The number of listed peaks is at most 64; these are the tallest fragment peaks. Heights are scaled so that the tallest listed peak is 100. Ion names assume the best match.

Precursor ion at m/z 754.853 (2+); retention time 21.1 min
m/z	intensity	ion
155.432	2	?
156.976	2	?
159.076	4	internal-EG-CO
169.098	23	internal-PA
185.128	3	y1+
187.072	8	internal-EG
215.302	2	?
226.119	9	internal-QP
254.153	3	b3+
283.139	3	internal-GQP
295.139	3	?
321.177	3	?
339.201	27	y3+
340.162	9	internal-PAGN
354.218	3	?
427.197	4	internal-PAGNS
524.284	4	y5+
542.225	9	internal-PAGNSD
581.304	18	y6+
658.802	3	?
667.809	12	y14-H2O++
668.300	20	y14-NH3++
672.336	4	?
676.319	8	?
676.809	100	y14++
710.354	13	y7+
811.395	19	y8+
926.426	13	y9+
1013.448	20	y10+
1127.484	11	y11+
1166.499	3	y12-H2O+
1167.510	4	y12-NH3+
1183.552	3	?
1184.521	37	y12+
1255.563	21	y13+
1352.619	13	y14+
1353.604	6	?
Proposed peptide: GVPAGNSDTEGGQPGR(+10)
Confidence: confident
Mods: a heavy SILAC label on R16 | Formula: C53[13C]6H95N17[15N]4O25 | Theoretical neutral mass: 1507.6891 Da | From protein: Apoptotic chromatin condensation inducer in the nucleus (ACIN1, Q9UKV3) | Protein positions: 832-847 | Protein's organism: Homo sapiens | Order taken from the database: G1-V2, G12-Q13, P14-G15

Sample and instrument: The sample was taken from Homo sapiens. Conditions of this sample: strain: HAP1; material: cells; dose: 5 µM; time: 4 hours; extract: diGly (ubiquitin remnant) peptide enrichment. Proteolysis: trypsin. Instrument used: Q Exactive Plus. Fragmentation used: HCD.